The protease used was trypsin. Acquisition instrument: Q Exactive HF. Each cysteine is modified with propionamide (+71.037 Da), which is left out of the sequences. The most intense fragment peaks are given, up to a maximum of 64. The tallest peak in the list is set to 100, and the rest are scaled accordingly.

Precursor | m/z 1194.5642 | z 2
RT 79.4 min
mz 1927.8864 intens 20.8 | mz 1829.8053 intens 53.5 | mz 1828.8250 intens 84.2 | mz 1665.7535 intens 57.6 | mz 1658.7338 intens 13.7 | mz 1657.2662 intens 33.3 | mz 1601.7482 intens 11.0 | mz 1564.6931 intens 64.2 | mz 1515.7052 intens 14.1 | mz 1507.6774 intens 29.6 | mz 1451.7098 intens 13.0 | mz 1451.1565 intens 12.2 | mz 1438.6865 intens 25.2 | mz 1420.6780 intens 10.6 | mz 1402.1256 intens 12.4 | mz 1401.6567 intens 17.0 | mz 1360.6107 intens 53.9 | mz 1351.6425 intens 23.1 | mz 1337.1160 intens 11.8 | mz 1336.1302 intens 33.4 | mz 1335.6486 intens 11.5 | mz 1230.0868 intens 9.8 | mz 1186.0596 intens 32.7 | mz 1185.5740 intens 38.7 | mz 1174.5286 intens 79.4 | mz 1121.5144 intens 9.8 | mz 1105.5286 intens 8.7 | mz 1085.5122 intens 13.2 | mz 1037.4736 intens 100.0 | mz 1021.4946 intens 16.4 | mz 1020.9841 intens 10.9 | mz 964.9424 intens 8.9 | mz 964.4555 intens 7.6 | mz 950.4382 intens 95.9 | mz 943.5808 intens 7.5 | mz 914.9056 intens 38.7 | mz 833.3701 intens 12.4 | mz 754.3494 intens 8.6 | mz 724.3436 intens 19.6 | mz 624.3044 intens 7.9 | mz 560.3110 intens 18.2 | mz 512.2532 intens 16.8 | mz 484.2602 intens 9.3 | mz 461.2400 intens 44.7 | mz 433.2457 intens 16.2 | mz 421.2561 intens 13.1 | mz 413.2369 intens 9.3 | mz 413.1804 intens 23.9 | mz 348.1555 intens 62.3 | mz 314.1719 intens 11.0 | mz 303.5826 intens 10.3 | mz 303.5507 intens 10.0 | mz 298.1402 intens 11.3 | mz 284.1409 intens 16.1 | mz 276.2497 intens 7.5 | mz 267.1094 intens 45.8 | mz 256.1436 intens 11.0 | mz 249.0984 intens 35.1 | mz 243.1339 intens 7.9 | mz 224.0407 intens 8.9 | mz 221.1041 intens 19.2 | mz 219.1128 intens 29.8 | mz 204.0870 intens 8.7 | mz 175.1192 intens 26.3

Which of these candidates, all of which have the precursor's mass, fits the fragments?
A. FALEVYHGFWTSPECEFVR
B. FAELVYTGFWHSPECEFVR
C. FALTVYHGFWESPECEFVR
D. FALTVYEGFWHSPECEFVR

B (FAELVYTGFWHSPECEFVR). Series b and y, matched ions: 17 for A, 24 for B, 10 for C and 15 for D.

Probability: 0.99
Fragment matches:
175.12: y1
421.26: y3
724.34: y5
950.44: y7
1037.47: y8
1174.53: y9
1360.61: y10
1507.68: y11
754.35: y11^2
1564.69: y12
1665.75: y13
833.37: y13^2
1828.83: y14
914.91: y14^2
1927.89: y15
964.46: y15^2
1020.98: y16^2
1085.51: y17^2
219.11: b2
348.16: b3
461.24: b4
560.31: b5
1351.64: b11
1438.69: b12
1420.68: b12-18
433.25: a4
1185.57: p-18^2
1186.06: p-17^2
243.13: EL internal
314.17: AEL internal
413.24: AELV internal
1021.49: y16^2 iso1